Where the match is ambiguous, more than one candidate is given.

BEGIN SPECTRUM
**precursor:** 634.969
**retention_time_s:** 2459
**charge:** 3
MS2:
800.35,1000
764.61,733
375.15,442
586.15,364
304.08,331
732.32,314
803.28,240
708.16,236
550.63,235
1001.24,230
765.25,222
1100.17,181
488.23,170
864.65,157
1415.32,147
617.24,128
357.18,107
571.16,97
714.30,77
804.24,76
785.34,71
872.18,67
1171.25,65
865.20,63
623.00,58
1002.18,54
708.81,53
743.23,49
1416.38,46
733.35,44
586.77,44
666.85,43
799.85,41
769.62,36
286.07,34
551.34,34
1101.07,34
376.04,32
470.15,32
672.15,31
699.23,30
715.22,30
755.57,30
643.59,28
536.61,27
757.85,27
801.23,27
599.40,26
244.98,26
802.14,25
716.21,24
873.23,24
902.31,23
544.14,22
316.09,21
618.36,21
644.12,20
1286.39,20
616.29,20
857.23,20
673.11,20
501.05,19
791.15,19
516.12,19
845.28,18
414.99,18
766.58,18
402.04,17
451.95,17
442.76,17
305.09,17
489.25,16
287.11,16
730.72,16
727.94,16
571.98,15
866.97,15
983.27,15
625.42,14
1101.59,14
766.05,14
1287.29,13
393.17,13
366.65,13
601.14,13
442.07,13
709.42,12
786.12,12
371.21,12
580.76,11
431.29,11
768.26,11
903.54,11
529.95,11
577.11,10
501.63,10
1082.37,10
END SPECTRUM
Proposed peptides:
1. LGEAAETAEEVADELAER: 99%
Mods: none; Elemental formula: C78H127N21O34; Monoisotopic mass: 1901.8854 Da; Bonds covered: 12 of 17; Species: Halobacterium salinarum; Precursor neutral mass: 1901.885 Da; Order not fixed by the main ion series: L1-E6
Peak annotations:
| m/z | ion |
|---|---|
| 304.08 | y_2 |
| 375.15 | y_3 |
| 488.23 | y_4 |
| 617.24 | y_5 |
| 732.32 | y_6 |
| 803.28 | y_7 |
| 902.31 | y_8 |
| 666.85 | y_12++ |
| 571.16 | b_6 |
| 672.15 | b_7 |
| 743.23 | b_8 |
| 872.18 | b_9 |
| 1001.24 | b_10 |
| 1100.17 | b_11 |
| 550.63 | b_11++ |
| 1171.25 | b_12 |
| 586.15 | b_12++ |
| 1286.39 | b_13 |
| 1415.32 | b_14 |
| 708.16 | b_14++ |
| 764.61 | b_15++ |
| 800.35 | b_16++ |
| 864.65 | b_17++ |
| 357.18 | y_3-H2O |
| 470.15 | y_4-H2O |
| 714.30 | y_6-H2O |
| 785.34 | y_7-H2O |
| 699.23 | b_14-H2O++ |
| 376.04 | y_3 iso1 |
| 489.25 | y_4 iso1 |
| 571.98 | b_6 iso1 |
| 618.36 | y_5 iso1 |
| 733.35 | y_6 iso1 |
| 804.24 | y_7 iso1 |
| 873.23 | b_9 iso1 |
| 1002.18 | b_10 iso1 |
| 1101.07 | b_11 iso1 |
| 1287.29 | b_13 iso1 |
| 1416.38 | b_14 iso1 |

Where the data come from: Organisms in this study: Halobacterium salinarum and Homo sapiens. Recorded for this sample: strain: NRC-1; material: gas vesicle-depleted cell lysate; medium: complex Halobacterium medium with trace metals (CM+). Digestion enzyme: trypsin. The fragmentation method was CID, and the measurements were made on LTQ Orbitrap. Fragment m/z values are accurate only to about 0.5.